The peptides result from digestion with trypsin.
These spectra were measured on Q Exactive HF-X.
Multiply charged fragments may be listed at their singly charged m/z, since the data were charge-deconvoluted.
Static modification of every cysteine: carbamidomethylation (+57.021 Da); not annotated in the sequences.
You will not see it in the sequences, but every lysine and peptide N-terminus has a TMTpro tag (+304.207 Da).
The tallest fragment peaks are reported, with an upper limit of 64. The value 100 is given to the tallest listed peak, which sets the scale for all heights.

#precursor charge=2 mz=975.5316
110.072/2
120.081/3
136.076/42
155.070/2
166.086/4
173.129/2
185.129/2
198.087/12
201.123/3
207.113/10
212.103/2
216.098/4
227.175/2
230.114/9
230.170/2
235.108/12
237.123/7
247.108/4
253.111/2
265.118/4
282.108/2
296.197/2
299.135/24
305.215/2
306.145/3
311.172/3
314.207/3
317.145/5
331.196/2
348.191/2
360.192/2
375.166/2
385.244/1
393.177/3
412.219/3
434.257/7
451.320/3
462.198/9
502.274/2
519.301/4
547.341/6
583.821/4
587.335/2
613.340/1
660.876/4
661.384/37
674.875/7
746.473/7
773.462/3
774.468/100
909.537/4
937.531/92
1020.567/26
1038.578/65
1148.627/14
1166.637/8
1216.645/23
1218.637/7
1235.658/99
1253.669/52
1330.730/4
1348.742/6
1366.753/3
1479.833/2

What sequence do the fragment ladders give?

With a charge of 2+, the precursor at m/z 975.5316 amounts to 1949.049 Da as a neutral molecule.

b ladder, read from the N-terminal end, beginning with a proton (1.007):
b1 434.257: +433.250 = E with the terminal +304.21
b2 547.341: +113.084 = L/I
b3 661.384: +114.043 = N
b4 774.468: +113.084 = L/I
b5 937.531: +163.063 = Y
b6 1038.578: +101.047 = T
b7 1166.637: +128.059 = Q
b8 1253.669: +87.032 = S
b9 1366.753: +113.084 = L/I
b10 1479.833: +113.080 = L/I
Gap from the last b ion to MH+ - H2O: 452.21 = a gap of unknown composition

What the steps support is ELNLYTQSLL[gap 452.21]; they leave the rest open. L stands for leucine or isoleucine, which have the same mass.

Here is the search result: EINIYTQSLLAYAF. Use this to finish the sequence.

AYAF weighs 452.206, for the gap of 452.21.
Total: 1949.047 Da calculated, 1949.049 Da from the precursor.

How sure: firm, 99%
Ions assigned:
  774.468 b4
  1235.658 b8-H2O
  937.531 b5
  1038.578 b6
  1253.669 b8
  136.076 Imm-Y
  661.384 b3
  1020.567 b6-H2O
  299.135 internal TQS-H2O
  1148.627 b7-H2O
  235.108 internal AY
  198.087 internal QS-H2O
  207.113 internal AY-CO
  230.114 internal TQ
  1166.637 b7
  434.257 b1
  746.473 a4
  237.123 y2
  547.341 b2
  1348.742 b9-H2O
  317.145 internal TQS
  247.108 internal YT-H2O
  909.537 a5
  166.086 y1
  216.098 internal QS
  265.118 internal YT
  393.177 internal YTQ
  1366.753 b9
  120.081 Imm-F
  201.123 internal SL
  314.207 internal SLL
  306.145 internal AYA
  348.191 internal LAY
  305.215 cleaved tag
  1479.833 b10
  375.166 internal YTQ-H2O
  185.129 internal LA
  227.175 internal LL
  173.129 internal SL-CO
  212.103 internal TQ-H2O
  296.197 internal SLL-H2O
  385.244 internal SLLA